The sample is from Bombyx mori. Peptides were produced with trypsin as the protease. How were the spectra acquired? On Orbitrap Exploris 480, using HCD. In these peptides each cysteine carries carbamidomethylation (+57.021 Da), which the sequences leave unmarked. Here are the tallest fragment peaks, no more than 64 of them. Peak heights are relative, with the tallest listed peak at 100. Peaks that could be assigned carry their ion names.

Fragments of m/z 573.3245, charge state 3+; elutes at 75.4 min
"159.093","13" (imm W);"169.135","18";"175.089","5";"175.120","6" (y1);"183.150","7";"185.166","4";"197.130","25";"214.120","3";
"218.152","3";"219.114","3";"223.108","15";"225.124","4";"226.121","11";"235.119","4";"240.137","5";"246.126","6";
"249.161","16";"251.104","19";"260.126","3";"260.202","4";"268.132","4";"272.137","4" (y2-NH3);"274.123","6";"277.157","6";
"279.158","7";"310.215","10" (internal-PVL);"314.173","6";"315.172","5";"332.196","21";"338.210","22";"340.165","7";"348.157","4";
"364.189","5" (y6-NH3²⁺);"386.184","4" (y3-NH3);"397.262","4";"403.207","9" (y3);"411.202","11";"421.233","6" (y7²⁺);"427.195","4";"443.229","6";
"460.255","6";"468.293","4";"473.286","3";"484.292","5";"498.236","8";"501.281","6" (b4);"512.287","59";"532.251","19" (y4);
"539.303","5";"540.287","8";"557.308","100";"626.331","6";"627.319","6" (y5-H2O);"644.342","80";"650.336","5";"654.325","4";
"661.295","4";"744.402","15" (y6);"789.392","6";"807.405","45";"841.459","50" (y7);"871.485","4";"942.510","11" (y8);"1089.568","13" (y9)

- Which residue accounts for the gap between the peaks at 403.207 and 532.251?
  Subtraction gives 129.044, which matches the residue mass of glutamate (E) (129.043).

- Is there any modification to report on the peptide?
  Modifications to report: none.

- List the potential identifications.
  KVSWKFTPVLENNR, probability 90%

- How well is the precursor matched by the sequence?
  +11.9 ppm, based on a calculated m/z of 573.3177.

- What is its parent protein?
  Low molecular mass lipoprotein PBMHP-6 (P09334), residues 143 to 156 (shared; other genes: 2).

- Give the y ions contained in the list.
  y1, y3, y4, y6, y7, y8 and y9.

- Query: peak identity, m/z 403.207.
  The ion y3 accounts for m/z 403.207: the last 3 residues (NNR), charge 1+.